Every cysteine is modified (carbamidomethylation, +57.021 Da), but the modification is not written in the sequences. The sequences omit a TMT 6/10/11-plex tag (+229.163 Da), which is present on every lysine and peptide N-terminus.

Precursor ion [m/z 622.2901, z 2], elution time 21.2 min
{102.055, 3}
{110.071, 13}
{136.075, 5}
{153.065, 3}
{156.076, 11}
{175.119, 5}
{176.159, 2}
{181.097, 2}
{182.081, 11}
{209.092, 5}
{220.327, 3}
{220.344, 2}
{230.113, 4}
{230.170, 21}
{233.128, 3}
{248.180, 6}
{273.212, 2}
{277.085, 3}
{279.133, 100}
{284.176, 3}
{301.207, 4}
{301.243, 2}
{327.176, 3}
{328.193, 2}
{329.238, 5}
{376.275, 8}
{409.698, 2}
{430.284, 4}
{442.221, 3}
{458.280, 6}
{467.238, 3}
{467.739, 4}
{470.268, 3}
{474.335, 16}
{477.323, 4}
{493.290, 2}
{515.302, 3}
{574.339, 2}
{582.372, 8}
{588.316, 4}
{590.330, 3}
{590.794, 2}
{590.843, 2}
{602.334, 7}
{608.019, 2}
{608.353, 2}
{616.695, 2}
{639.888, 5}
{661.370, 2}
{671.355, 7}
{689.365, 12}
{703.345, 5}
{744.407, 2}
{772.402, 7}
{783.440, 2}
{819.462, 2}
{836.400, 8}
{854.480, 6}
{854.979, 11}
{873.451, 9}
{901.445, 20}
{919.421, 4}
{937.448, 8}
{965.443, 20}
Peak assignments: 102.055 E immonium, 136.075 Y immonium, 182.081 y1, 230.170 whole tag, 277.085 int. M(ox)E, 279.133 y2, 301.243 a1, 329.238 b1, 430.284 a2, 458.280 b2, 515.302 b3, 574.339 a4, 602.334 b4, 661.370 a5, 671.355 b5-H2O, 689.365 b5, 772.402 b6-CH4SO, 836.400 b6, 901.445 b7-CH4SO, 937.448 a7, 965.443 b7
Plausible peptides: {"VEGSSM(ox)EPY": 0.99}
Monoisotopic mass: 1242.5641 Da
Precursor error: +1.2 ppm
Bonds covered: 8 of 8
Source protein: Helix-turn-helix transcriptional regulator (DQK91_01655, A0A6P1ZLK0)
Taxon: Oceanidesulfovibrio marinus
Neutral mass: 1242.566 Da
Specificity: one end was not made by the enzyme
Order not shown by the fragments: none

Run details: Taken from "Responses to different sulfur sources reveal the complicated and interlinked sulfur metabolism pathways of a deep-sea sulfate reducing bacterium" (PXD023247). The material is from Oceanidesulfovibrio marinus. Sample details: run type: fraction series; strain: CS1; material: cells. Proteolytic enzyme: trypsin. Tandem mass spectra were obtained on Q Exactive Plus by means of HCD fragmentation.